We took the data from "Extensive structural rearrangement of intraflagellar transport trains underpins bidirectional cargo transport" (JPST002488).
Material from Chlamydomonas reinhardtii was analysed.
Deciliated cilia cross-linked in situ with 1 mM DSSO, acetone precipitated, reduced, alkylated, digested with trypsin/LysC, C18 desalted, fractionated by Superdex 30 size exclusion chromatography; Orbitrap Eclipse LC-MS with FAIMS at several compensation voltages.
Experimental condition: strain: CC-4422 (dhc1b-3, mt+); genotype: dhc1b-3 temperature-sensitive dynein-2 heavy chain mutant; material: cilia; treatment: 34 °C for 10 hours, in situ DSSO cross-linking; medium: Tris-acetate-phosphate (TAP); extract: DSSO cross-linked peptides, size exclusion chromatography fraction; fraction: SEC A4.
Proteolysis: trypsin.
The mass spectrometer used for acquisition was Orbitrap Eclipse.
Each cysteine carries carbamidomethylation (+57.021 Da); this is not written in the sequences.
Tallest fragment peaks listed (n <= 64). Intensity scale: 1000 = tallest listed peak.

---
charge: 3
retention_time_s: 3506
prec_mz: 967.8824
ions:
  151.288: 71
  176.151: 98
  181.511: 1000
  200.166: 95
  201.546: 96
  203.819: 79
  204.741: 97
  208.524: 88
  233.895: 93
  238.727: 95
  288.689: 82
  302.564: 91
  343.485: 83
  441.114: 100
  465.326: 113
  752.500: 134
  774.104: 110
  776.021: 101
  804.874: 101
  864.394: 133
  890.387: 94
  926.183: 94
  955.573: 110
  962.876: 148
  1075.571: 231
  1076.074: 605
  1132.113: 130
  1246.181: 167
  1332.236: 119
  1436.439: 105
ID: KLAVNLIPFPRLHFFMVGFTPLTSR (low)
Precursor neutral mass: 2900.625 Da
Annotated peaks: 752.50 -> b7, 1075.57 -> y18^2, 1132.11 -> y19^2